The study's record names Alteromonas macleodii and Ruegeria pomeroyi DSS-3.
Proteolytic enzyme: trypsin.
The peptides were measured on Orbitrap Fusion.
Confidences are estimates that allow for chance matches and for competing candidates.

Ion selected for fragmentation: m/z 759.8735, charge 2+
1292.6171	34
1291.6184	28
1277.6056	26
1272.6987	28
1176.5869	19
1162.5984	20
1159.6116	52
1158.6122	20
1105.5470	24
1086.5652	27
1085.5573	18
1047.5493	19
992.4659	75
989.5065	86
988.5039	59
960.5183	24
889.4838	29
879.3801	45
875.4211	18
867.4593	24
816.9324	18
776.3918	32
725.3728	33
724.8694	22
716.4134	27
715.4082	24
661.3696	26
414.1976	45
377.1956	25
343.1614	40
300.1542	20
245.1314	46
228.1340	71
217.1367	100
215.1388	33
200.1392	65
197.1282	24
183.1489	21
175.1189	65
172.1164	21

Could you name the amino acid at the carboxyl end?
Arginine, symbol R.

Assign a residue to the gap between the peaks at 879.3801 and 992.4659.
The gap is 113.0858, which matches leucine or isoleucine (L/I), residue mass 113.0841.

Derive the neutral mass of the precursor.
Using (m/z − 1.00728) × 2, the mass is 1517.732 Da.

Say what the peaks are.
992.4659  y8
228.1340  b2
175.1189  y1
200.1392  a2
414.1976  b4
879.3801  y7
343.1614  b3
1292.6171  y11 isotope
1291.6184  y11
377.1956  y3
1105.5470  y9
300.1542  LDA internal
1176.5869  y10

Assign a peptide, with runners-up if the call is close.
NLDAILC[Carbamidomethyl]LNDMAR - 0.99
Apparently also in the isolation window: ELDDSAIDLMLER [z=2] - y5 661.3696, y6 776.3918, y7 889.4838, y8 960.5183, y9 1047.5493, y11 1277.6056